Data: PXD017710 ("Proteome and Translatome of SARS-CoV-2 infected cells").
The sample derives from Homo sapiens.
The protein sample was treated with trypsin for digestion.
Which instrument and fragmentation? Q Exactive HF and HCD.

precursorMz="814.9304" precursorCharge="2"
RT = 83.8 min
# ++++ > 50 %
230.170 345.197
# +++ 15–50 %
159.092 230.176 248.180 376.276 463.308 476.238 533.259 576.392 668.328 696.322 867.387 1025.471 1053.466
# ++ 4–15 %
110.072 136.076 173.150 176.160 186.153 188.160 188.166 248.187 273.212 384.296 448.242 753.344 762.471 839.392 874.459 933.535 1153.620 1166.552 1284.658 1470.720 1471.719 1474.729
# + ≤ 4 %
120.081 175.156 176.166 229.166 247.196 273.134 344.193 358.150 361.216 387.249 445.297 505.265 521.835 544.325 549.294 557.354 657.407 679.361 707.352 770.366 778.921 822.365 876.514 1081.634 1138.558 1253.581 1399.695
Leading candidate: (+229.16)-DMGYGNWISK(+229.16), secure
Chemical formula: C68[13C]8H115N15[15N]2O20S
Backbone bonds with an ion: 9 of 9
Species: Homo sapiens
Observed mass: 1627.846 Da
Assignments:
imm. Y	136.076
imm. W	159.092
cleaved tag	230.170
b1	345.197
internal GNW	358.150
y1	376.276
y2-H2O	445.297
a2	448.242
y2	463.308
b2	476.238
a3	505.265
b3	533.259
y3	576.392
a4	668.328
b4	696.322
b5	753.344
y4	762.471
a6	839.392
b6	867.387
y5	876.514
y6	933.535
a7	1025.471
b7	1053.466
a8	1138.558
y8	1153.620
b8	1166.552
b9	1253.581
y9	1284.658